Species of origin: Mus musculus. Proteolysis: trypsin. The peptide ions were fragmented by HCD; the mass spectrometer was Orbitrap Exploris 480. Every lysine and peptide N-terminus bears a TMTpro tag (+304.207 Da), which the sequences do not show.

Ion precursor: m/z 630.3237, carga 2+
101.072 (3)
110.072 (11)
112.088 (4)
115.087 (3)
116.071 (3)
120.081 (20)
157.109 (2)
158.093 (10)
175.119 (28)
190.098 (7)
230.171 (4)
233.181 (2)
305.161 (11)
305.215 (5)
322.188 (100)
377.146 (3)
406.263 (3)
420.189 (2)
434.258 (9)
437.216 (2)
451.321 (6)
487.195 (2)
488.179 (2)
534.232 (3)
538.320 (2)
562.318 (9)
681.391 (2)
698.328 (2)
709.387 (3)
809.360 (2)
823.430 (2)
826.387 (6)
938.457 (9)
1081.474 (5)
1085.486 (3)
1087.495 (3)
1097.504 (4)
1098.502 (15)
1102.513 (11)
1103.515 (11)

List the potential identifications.
EQFNDFR
How sure: 0.99

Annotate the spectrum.
101.072 imm(Q)
112.088 imm(R-NH3)
120.081 imm(F)
157.109 y1-H2O
158.093 y1-NH3
175.119 y1
305.161 y2-NH3
305.215 intact tag
322.188 y2
377.146 internal FND
406.263 a1
420.189 y3-NH3
434.258 b1
437.216 y3
534.232 y4-NH3
562.318 b2
681.391 a3
698.328 y5
709.387 b3
809.360 y6-NH3
823.430 b4
826.387 y6
938.457 b5

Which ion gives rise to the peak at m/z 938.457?
m/z 938.457 = b5; the first 5 residues (EQFND), charge 1+.

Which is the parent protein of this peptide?
Reticulocalbin-1 (Rcn1, Q05186), residues 244 to 250.